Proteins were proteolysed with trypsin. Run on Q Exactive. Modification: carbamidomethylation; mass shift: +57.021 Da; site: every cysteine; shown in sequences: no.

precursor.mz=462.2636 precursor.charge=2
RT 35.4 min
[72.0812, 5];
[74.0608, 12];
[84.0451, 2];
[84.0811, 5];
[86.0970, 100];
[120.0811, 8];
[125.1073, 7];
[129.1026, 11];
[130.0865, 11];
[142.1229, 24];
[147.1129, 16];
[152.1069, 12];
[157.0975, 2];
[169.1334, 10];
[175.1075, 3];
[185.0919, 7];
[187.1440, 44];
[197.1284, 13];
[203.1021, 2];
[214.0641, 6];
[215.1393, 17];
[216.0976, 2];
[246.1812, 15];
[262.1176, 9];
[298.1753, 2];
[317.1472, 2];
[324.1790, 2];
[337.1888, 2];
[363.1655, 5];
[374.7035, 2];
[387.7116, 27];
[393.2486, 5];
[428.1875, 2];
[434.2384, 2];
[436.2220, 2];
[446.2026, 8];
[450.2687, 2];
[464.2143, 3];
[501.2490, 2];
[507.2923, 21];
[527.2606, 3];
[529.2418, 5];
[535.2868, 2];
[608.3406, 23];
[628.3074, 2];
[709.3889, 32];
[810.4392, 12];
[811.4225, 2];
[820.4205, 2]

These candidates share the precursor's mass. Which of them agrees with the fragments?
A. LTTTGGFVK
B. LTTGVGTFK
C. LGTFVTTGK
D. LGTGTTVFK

A

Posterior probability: 0.99
Fragment ions:
- imm V, 72.0812
- imm T, 74.0608
- imm K-NH3, 84.0811
- imm L/I, 86.0970
- imm F, 120.0811
- y1-H2O+, 129.1026
- y1-NH3+, 130.0865
- y1+, 147.1129
- internal TT-CO, 175.1075
- internal TT-H2O, 185.0919
- a2+, 187.1440
- b2-H2O+, 197.1284
- internal TT, 203.1021
- b2+, 215.1393
- internal TGG, 216.0976
- y2+, 246.1812
- internal GGF, 262.1176
- b3-H2O+, 298.1753
- internal TTGG, 317.1472
- internal TGGF, 363.1655
- y3+, 393.2486
- y4+, 450.2687
- y5+, 507.2923
- y6+, 608.3406
- y7+, 709.3889
- y8+, 810.4392